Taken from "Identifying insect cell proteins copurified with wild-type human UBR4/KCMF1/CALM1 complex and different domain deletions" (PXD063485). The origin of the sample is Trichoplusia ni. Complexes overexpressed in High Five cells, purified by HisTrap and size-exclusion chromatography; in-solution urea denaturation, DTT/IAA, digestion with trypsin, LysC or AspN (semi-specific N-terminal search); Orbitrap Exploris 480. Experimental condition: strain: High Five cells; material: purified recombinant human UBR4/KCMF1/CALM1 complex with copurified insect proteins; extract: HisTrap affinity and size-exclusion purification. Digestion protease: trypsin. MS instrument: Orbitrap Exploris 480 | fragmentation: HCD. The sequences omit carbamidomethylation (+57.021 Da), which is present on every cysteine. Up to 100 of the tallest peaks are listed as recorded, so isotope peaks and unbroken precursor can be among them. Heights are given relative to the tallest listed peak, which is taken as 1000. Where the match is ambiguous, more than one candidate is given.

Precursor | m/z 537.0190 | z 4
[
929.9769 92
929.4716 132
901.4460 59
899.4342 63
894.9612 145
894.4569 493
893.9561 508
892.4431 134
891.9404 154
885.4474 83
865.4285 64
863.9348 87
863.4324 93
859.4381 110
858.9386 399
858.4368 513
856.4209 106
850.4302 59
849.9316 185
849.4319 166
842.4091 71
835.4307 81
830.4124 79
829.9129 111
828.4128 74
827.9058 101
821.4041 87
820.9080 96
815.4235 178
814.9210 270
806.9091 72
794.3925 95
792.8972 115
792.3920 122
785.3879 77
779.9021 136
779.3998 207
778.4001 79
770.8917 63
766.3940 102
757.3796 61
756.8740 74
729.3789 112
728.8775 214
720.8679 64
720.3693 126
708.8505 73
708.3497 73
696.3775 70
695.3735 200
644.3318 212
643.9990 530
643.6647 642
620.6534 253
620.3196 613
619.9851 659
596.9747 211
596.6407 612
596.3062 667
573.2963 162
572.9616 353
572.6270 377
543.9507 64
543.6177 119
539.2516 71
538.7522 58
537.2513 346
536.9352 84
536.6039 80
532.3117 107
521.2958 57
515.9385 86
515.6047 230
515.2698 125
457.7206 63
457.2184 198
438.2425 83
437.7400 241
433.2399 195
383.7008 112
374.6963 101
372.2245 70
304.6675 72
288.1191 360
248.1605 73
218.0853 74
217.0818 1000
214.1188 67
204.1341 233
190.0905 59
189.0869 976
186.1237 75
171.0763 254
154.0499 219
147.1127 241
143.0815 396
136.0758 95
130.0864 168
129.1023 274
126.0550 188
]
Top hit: SEAAASATPAREESRASTPAGK 99%
Calculated monoisotopic mass: 2144.0458 Da
Explained intensity: 72%
Bonds covered: 11 of 21
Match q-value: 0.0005
Order not fixed by the main ion series: S1-E2, P9-E13, S14-T18, P19-A20
Fragment matches: 147.1127 -> y1+; 204.1341 -> y2+; 372.2245 -> y4+; 437.7400 -> y9++; 728.8775 -> y14++; 779.3998 -> y15++; 814.9210 -> y16++; 543.6177 -> y16+++; 858.4368 -> y17++; 572.6270 -> y17+++; 893.9561 -> y18++; 596.3062 -> y18+++; 929.4716 -> y19++; 619.9851 -> y19+++; 643.6647 -> y20+++; 217.0818 -> b2+; 288.1191 -> b3+; 129.1023 -> y1-H2O+; 130.0864 -> y1-NH3+; 186.1237 -> y2-H2O+; 720.3693 -> y14-NH3++; 770.8917 -> y15-NH3++; 849.4319 -> y17-H2O++; 885.4474 -> y18-NH3++; 189.0869 -> a2+; 143.0815 -> int AA; 214.1188 -> int AAA; 190.0905 -> a2+ isotope; 218.0853 -> b2+ isotope; 438.2425 -> y9++ isotope; 543.9507 -> y16+++ isotope; 572.9616 -> y17+++ isotope; 573.2963 -> y17+++ 2nd isotope; 596.6407 -> y18+++ isotope; 596.9747 -> y18+++ 2nd isotope; 620.3196 -> y19+++ isotope; 620.6534 -> y19+++ 2nd isotope; 643.9990 -> y20+++ isotope; 644.3318 -> y20+++ 2nd isotope; 720.8679 -> y14-NH3++ isotope; 729.3789 -> y14++ isotope; 779.9021 -> y15++ isotope; 815.4235 -> y16++ isotope; 849.9316 -> y17-H2O++ isotope; 850.4302 -> y17-H2O++ 2nd isotope; 858.9386 -> y17++ isotope; 859.4381 -> y17++ 2nd isotope; 894.4569 -> y18++ isotope; 894.9612 -> y18++ 2nd isotope; 929.9769 -> y19++ isotope